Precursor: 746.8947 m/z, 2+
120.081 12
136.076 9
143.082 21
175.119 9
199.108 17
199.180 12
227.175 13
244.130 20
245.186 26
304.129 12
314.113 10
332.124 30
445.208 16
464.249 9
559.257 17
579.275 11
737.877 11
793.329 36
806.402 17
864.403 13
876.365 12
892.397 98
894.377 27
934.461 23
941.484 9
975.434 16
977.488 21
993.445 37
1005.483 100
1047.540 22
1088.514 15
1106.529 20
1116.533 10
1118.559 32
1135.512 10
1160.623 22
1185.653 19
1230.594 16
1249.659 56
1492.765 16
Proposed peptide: AATPEGM(ox)GPHAVILL (possible)
Measured neutral mass: 1491.775 Da
Matched peaks: b2 = 143.082, y2-H2O = 227.175, b3 = 244.130, y2 = 245.186, b12-H2O++ = 559.257, b12 = 1135.512, b13-H2O = 1230.594, y12 = 1249.659

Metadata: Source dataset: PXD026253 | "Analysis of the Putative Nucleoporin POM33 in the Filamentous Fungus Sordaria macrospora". Origin (species): Sordaria macrospora. Recorded for this sample: material: mycelium; medium: biomalt maize medium (BMM), liquid; time: 3 days growth; extract: anti-TagRFP-T pulldown, in-gel tryptic digest. The digestion used trypsin. Run on Q Exactive HF. These are deconvoluted peaks, so an ion of higher charge, the precursor included, can appear at its 1+ m/z.